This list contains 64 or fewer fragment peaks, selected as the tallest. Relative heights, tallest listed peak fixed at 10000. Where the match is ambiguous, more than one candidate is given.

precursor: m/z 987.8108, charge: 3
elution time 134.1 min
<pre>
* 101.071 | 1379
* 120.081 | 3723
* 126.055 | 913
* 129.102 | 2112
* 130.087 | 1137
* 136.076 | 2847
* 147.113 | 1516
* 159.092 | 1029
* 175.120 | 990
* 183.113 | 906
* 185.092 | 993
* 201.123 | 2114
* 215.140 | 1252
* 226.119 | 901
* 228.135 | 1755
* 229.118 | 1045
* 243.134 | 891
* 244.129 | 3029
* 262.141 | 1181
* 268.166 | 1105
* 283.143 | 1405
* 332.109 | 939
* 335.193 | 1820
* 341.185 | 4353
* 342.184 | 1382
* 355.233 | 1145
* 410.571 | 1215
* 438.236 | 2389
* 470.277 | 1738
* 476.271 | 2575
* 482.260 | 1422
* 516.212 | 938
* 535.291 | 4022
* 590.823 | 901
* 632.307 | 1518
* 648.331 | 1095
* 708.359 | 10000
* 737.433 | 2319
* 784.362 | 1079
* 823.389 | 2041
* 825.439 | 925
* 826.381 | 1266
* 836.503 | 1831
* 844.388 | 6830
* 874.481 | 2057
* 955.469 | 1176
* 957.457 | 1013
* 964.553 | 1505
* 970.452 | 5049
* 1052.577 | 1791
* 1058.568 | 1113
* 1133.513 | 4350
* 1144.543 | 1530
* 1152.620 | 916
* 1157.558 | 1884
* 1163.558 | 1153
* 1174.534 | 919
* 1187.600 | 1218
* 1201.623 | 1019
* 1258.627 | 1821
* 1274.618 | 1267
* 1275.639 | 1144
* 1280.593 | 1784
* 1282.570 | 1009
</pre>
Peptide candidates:
- EVSPPFKPAVVQTDDAFYFDPEFTSK	0.90
Chemical formula: C139H197N29O43 | Precursor mass error: -0.5 ppm | Backbone bonds with an ion: 10 of 25 | Order not fixed by the main ion series: E1-V2, S3-V10, V11-A16, P21-E22, T24-S25
Fragment annotation:
<pre>
* 101.071 | 1379 imm Q
* 120.081 | 3723 imm F
* 126.055 | 913 ?
* 129.102 | 2112 y1-H2O
* 130.087 | 1137 y1-NH3
* 136.076 | 2847 imm Y
* 147.113 | 1516 y1
* 159.092 | 1029 y3-H2O 2+
* 175.120 | 990 ?
* 183.113 | 906 ?
* 185.092 | 993 ?
* 201.123 | 2114 a2
* 215.140 | 1252 ?
* 226.119 | 901 ?
* 228.135 | 1755 ?
* 229.118 | 1045 b2
* 243.134 | 891 ?
* 244.129 | 3029 ?
* 262.141 | 1181 ?
* 268.166 | 1105 internal-PAV
* 283.143 | 1405 ?
* 332.109 | 939 internal-TDD
* 335.193 | 1820 y3
* 341.185 | 4353 ?
* 342.184 | 1382 internal-PPF
* 355.233 | 1145 ?
* 410.571 | 1215 ?
* 438.236 | 2389 ?
* 470.277 | 1738 internal-PPFK
* 476.271 | 2575 ?
* 482.260 | 1422 y4
* 516.212 | 938 ?
* 535.291 | 4022 ?
* 590.823 | 901 ?
* 632.307 | 1518 ?
* 648.331 | 1095 ?
* 708.359 | 10000 y6
* 737.433 | 2319 ?
* 784.362 | 1079 ?
* 823.389 | 2041 y7
* 825.439 | 925 ?
* 826.381 | 1266 ?
* 836.503 | 1831 ?
* 844.388 | 6830 ?
* 874.481 | 2057 ?
* 955.469 | 1176 ?
* 957.457 | 1013 ?
* 964.553 | 1505 ?
* 970.452 | 5049 y8
* 1052.577 | 1791 b10
* 1058.568 | 1113 ?
* 1133.513 | 4350 y9
* 1144.543 | 1530 y20-NH3 2+
* 1152.620 | 916 ?
* 1157.558 | 1884 ?
* 1163.558 | 1153 ?
* 1174.534 | 919 ?
* 1187.600 | 1218 ?
* 1201.623 | 1019 ?
* 1258.627 | 1821 ?
* 1274.618 | 1267 ?
* 1275.639 | 1144 ?
* 1280.593 | 1784 y10
* 1282.570 | 1009 ?
</pre>

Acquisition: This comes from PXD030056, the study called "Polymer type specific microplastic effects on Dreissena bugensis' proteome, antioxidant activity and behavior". Organism of origin: Dreissena rostriformis bugensis. The sample: material: digestive gland. Cleavage enzyme: trypsin. Acquisition instrument: Q Exactive HF-X.